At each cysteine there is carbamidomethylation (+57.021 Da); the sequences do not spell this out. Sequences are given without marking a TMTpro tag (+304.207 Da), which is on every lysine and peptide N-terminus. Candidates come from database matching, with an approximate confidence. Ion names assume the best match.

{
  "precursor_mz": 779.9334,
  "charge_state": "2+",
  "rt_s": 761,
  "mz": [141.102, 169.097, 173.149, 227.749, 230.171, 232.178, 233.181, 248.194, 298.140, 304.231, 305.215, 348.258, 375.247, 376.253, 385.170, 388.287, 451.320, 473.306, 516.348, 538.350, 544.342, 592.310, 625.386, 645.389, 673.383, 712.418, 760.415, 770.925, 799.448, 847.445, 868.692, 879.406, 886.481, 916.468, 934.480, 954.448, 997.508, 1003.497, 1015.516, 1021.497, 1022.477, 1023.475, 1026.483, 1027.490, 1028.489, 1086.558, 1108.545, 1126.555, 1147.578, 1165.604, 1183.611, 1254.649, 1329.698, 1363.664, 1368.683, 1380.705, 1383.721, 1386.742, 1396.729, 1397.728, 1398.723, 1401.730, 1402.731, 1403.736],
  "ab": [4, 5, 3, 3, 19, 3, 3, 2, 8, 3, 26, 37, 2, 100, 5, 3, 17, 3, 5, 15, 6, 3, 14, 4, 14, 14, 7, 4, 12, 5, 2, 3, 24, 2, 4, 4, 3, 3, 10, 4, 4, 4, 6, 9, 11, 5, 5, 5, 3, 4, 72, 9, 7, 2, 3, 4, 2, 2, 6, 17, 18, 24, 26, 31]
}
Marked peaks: y1 at 451.32 | y2 at 538.35 | y3 at 625.39 | y4 at 712.42 | y5 at 799.45 | y6 at 886.48 | y7 at 1015.52 | y8 at 1086.56 | y9 at 1183.61 | y9^2 at 592.31 | b1 at 376.25 | b2 at 473.31 | b3 at 544.34 | b4 at 673.38 | b5 at 760.42 | b6 at 847.45 | b7 at 934.48 | b9 at 1108.55 | y7-18 at 997.51 | y9-18 at 1165.60 | b7-18 at 916.47 | b8-18 at 1003.50 | a1 at 348.26 | a3 at 516.35 | a4 at 645.39 | p-18^2 at 770.93 | int(PA-28) at 141.10 | int(PA) at 169.10 | int(PAE) at 298.14 | int(PAES) at 385.17 | tag ion at 305.22
Likeliest peptide: APAESSSSSK [almost certain, 99%]
Bond coverage: 9 of 9
Source protein: DNA polymerase delta subunit 3 (POLD3, Q15054)
Protein positions: 144-153
Taxon: Homo sapiens
Residues whose order the peaks leave open: none

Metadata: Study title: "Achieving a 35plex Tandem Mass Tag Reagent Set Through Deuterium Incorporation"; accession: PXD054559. The sample was obtained from Homo sapiens. Sample details: material: cells. The digest was prepared with trypsin. MS/MS fragmentation: HCD.